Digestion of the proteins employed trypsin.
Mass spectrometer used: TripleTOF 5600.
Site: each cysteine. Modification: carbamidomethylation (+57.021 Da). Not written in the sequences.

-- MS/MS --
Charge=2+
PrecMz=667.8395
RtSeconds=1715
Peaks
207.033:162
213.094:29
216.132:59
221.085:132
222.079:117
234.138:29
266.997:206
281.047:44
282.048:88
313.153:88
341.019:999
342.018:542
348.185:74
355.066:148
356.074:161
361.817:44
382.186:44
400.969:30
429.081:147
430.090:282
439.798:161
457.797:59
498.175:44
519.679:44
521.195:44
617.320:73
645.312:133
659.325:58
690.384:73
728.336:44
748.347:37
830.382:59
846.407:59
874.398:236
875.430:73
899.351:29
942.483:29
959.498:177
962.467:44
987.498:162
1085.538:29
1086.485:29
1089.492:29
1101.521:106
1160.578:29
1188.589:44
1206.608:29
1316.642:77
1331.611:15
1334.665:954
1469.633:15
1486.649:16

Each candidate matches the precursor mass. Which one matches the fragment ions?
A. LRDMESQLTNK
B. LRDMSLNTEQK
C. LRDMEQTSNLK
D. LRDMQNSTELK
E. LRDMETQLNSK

Option: E; peptide: LRDMETQLNSK.

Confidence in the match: 95%
Ions assigned: 216.132 y2-H2O+, 348.185 y3+, 645.312 b5+, 659.325 prec-NH3++, 690.384 y6+, 728.336 b6-H2O+, 874.398 b7+, 959.498 a8+, 987.498 b8+, 1101.521 b9+, 1160.578 a10+, 1188.589 b10+